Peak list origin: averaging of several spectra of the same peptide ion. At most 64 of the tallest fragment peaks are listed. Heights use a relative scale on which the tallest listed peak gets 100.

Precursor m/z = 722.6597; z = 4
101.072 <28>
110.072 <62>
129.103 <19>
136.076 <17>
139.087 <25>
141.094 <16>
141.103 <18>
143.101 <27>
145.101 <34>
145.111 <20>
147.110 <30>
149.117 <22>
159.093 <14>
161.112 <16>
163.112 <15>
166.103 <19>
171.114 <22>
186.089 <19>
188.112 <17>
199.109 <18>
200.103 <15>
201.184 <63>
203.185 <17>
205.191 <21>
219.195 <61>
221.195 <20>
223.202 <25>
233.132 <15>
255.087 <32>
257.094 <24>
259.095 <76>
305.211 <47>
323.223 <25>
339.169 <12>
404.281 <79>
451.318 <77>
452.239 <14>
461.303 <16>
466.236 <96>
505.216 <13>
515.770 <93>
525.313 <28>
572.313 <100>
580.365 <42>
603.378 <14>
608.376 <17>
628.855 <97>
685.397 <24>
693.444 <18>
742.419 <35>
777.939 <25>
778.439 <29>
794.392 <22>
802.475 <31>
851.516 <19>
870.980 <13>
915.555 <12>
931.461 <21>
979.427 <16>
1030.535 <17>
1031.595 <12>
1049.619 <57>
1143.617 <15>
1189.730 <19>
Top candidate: (itraq8)-MQTEHVILLNAQGVPTGTLEK(itraq8)
How sure: high, 99%
Modified residues: an iTRAQ 8-plex tag on the N-terminus and an iTRAQ 8-plex tag on K21 | Molecular formula: C113[13C]14H215N33[15N]2O38S | Theoretical neutral mass: 2886.6098 Da | Bonds covered: 12 of 20 | From protein: Isopentenyl-diphosphate Delta-isomerase (idi, Q46822) | Protein positions: 1-21 | Protein's organism: Escherichia coli
Fragment ions:
101.072	immonium Q
110.072	immonium H
171.114	PT-CO internal
186.089	NA internal
199.109	PT internal
200.103	AQ internal
305.211	cleaved tag
451.318	y1
466.236	b5^2
515.770	b6^2
525.313	y7^2
572.313	b7^2
580.365	y2
628.855	b8^2
685.397	b9^2
693.444	y3
742.419	b10^2
777.939	b11^2
778.439	b11^2 M+1
851.516	y5
931.461	b5
1030.535	b6
1049.619	y7
1143.617	b7

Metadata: The origin of the sample is Escherichia coli. Fragmentation type: HCD.